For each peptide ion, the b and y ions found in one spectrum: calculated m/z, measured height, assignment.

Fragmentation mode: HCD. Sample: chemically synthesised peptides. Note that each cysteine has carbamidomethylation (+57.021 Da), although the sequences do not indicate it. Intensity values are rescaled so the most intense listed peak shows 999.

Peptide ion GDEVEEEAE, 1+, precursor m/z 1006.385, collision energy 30
(148.060) 130 (y1)
(173.056) 180 (b2)
(219.098) 140 (y2)
(302.098) 999 (b3)
(348.140) 110 (y3)
(401.167) 240 (b4)
(530.209) 180 (b5)
(659.252) 240 (b6)
(788.294) 150 (b7)

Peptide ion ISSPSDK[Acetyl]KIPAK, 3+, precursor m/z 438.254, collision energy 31
(147.113) 150 (y1)
(201.123) 110 (b2)
(218.150) 70 (y2)
(315.203) 490 (y3)
(363.747) 90 (y6++)
(421.261) 20 (y7++)
(428.287) 80 (y4)
(464.777) 100 (y8++)
(513.303) 999 (y9++)
(548.306) 20 (b10++)
(556.382) 50 (y5)
(556.819) 230 (y10++)
(600.335) 150 (y11++)
(726.487) 80 (y6)
(841.514) 70 (y7)
(885.468) 60 (b8)
(928.546) 140 (y8)
(1025.599) 100 (y9)

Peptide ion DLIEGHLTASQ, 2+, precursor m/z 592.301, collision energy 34
(147.076) 999 (y1)
(229.118) 919 (b2)
(234.108) 709 (y2)
(305.146) 60 (y3)
(342.202) 130 (b3)
(406.193) 30 (y4)
(471.245) 20 (b4)
(478.246) 20 (y9++)
(519.277) 60 (y5)
(528.266) 20 (b5)
(656.336) 60 (y6)
(665.325) 350 (b6)
(713.358) 180 (y7)
(778.409) 250 (b7)
(842.400) 280 (y8)
(879.457) 180 (b8)
(950.494) 130 (b9)
(955.484) 200 (y9)
(1037.526) 70 (b10)

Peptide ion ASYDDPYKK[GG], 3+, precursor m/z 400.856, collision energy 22
(131.081) 579 (y1++)
(159.076) 659 (b2)
(261.156) 150 (y1)
(322.140) 20 (b3)
(325.187) 490 (y4++)
(382.701) 120 (y5++)
(437.167) 40 (b4)
(440.214) 110 (y6++)
(521.746) 699 (y7++)
(552.194) 90 (b5)
(552.314) 150 (y3)
(565.262) 390 (y8++)
(649.367) 999 (y4)
(764.394) 509 (y5)
(879.421) 629 (y6)

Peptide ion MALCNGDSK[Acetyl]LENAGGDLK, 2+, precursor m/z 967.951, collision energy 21
(147.113) 70 (y1)
(203.085) 100 (b2)
(260.197) 240 (y2)
(316.169) 60 (b3)
(432.245) 100 (y4)
(476.200) 190 (b4)
(489.267) 370 (y5)
(560.304) 230 (y6)
(590.242) 80 (b5)
(674.347) 340 (y7)
(762.291) 240 (b7)
(803.389) 539 (y8)
(810.370) 799 (y15++)
(866.912) 999 (y16++)
(902.431) 150 (y17++)
(916.473) 450 (y9)
(1019.428) 210 (b9)
(1086.579) 190 (y10)
(1132.513) 220 (b10)
(1173.611) 420 (y11)
(1261.555) 250 (b11)
(1288.638) 100 (y12)
(1345.659) 390 (y13)
(1446.635) 270 (b13)
(1459.702) 270 (y14)
(1619.733) 100 (y15)
(1675.705) 100 (b16)

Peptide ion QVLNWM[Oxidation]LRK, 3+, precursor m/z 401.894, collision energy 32
(147.113) 885 (y1)
(208.653) 29 (y3++)
(228.134) 457 (b2)
(282.170) 86 (y4++)
(303.214) 257 (y2)
(375.210) 542 (y5++)
(416.298) 999 (y3)
(432.231) 685 (y6++)
(488.773) 428 (y7++)
(529.284) 57 (b8++)
(538.308) 29 (y8++)
(563.333) 685 (y4)
(749.413) 428 (y5)
(863.456) 200 (y6)

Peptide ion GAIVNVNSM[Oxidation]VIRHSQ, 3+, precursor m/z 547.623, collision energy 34
(129.066) 212 (b2)
(147.076) 393 (y1)
(234.108) 242 (y2)
(242.150) 999 (b3)
(341.218) 81 (b4)
(370.214) 20 (y6++)
(371.167) 192 (y3)
(443.732) 50 (y7++)
(487.248) 161 (y8++)
(527.268) 615 (y4)
(544.269) 484 (y9++)
(593.803) 424 (y10++)
(640.353) 414 (y5)
(650.825) 989 (y11++)
(700.359) 696 (y12++)
(739.421) 383 (y6)
(756.901) 71 (y13++)
(886.456) 101 (y7)
(973.488) 252 (y8)
(1087.531) 393 (y9)
(1186.600) 71 (y10)
(1300.643) 30 (y11)

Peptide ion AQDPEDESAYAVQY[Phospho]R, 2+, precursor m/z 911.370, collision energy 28
(175.119) 70 (y1)
(200.103) 280 (b2)
(315.130) 450 (b3)
(418.149) 200 (y2)
(546.207) 539 (y3)
(645.276) 490 (y4)
(716.313) 949 (y5)
(754.309) 969 (y12++)
(785.295) 190 (b7)
(811.822) 200 (y13++)
(879.376) 999 (y6)
(943.364) 180 (b9)
(950.413) 569 (y7)
(1037.445) 839 (y8)
(1106.427) 60 (b10)
(1166.488) 310 (y9)
(1281.515) 460 (y10)
(1410.557) 180 (y11)
(1507.610) 659 (y12)
(1622.637) 270 (y13)

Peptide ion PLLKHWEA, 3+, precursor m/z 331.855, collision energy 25
(211.144) 500 (b2)
(219.098) 40 (y2)
(295.195) 90 (b5++)
(324.228) 130 (b3)
(335.669) 40 (y5++)
(388.234) 350 (b6++)
(392.211) 400 (y6++)
(405.177) 90 (y3)
(448.753) 999 (y7++)
(452.323) 110 (b4)
(452.756) 440 (b7++)
(542.236) 150 (y4)
(589.382) 80 (b5)
(670.331) 330 (y5)
(775.461) 50 (b6)
(783.415) 140 (y6)

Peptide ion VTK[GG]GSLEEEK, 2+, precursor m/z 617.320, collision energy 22
(147.113) 70 (y1)
(201.123) 150 (b2)
(276.155) 130 (y2)
(405.198) 80 (y3)
(443.261) 280 (b3)
(500.283) 50 (b4)
(517.262) 999 (y8++)
(534.241) 70 (y4)
(567.786) 819 (y9++)
(587.315) 30 (b5)
(647.325) 60 (y5)
(700.399) 40 (b6)
(734.357) 80 (y6)
(791.378) 669 (y7)
(829.441) 60 (b7)
(958.484) 80 (b8)
(1033.516) 230 (y8)
(1087.527) 70 (b9)
(1134.564) 30 (y9)

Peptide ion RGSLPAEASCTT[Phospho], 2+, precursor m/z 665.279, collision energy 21
(200.032) 150 (y1)
(301.080) 789 (y2)
(301.162) 40 (b3)
(356.193) 100 (b7++)
(391.711) 70 (b8++)
(414.246) 999 (b4)
(435.227) 100 (b9++)
(461.110) 490 (y3)
(515.243) 40 (b10++)
(548.142) 659 (y4)
(565.767) 250 (b11++)
(582.336) 410 (b6)
(619.179) 470 (y5)
(711.378) 669 (b7)
(748.222) 240 (y6)
(782.416) 879 (b8)
(819.259) 40 (y7)
(869.448) 659 (b9)
(916.312) 879 (y8)
(1029.478) 859 (b10)
(1116.428) 30 (y10)
(1130.526) 300 (b11)

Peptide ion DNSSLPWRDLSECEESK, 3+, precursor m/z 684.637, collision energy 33
(147.113) 210 (y1)
(230.077) 330 (b2)
(234.145) 360 (y2)
(317.109) 60 (b3)
(363.187) 70 (y3)
(492.230) 40 (y4)
(626.777) 50 (y10++)
(652.261) 140 (y5)
(719.817) 70 (y11++)
(768.343) 999 (y12++)
(781.303) 30 (y6)
(824.885) 130 (y13++)
(868.401) 210 (y14++)
(911.917) 230 (y15++)
(981.419) 20 (y8)